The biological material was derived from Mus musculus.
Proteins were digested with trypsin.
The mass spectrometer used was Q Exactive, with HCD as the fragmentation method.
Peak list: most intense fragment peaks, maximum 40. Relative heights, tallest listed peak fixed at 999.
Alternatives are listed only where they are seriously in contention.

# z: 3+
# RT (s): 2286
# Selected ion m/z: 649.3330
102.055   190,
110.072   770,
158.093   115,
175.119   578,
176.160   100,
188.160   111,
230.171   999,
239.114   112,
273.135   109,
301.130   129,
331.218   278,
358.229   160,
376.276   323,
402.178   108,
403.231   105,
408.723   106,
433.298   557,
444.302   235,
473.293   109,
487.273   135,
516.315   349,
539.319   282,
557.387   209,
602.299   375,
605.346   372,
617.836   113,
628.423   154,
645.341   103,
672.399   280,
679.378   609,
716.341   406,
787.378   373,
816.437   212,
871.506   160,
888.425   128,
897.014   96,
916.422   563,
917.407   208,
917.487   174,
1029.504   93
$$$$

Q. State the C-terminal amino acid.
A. Arginine (R).

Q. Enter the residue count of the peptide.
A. A total of 15 residues.

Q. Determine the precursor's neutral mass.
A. 1944.977 Da, found by subtracting 1.00728 from the m/z and multiplying the difference by 3.

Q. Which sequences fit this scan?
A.
1. [+229.1629]-QEDGGAEITHYIVER (99%)

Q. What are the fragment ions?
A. 230.17 [cleaved tag], 110.07 [Imm-H], 679.38 [y5], 175.12 [y1], 916.42 [b7], 716.34 [b5], 602.30 [b3], 787.38 [b6], 516.32 [y4], 816.44 [y6], 102.06 [Imm-E], 917.49 [y7], 358.23 [b1], 487.27 [b2], 301.13 [int(HY)], 888.43 [a7], 158.09 [y1-NH3], 239.11 [int(TH)], 273.14 [int(HY-CO)], 402.18 [int(THY)], 408.72 [y6^2], 403.23 [y3], 1029.50 [b8]

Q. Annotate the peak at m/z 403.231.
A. m/z 403.231 is labelled y3, which refers to the last 3 residues (VER), charge 1+.

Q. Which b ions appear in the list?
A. b1, b2, b3, b5, b6, b7 and b8.

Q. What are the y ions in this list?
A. y1, y3, y4, y5, y6 and y7.